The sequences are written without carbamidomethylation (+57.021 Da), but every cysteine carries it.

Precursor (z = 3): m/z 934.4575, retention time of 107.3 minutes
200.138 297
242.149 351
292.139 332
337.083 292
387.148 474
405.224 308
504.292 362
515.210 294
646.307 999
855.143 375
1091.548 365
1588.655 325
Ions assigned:
242.149	y2-H2O
292.139	b3
387.148	int. PSSD
405.224	b4
504.292	b5
515.210	int. PSSDQ
646.307	y6
1091.548	b11
Proposed peptide: GPHLVQSDGTVPFWAHAGNAIPSSDQI, probability 60%; alternatively something else, probability 40%
Observed mass: 2800.351 Da

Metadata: Origin (species): Homo sapiens. Conditions of this sample: material: retinal pigment epithelium, organelle-enriched fraction; clinical group: no AMD (Minnesota Grading System stage 1). enzyme=trypsin. Mass spectrometer used: Orbitrap Fusion Lumos.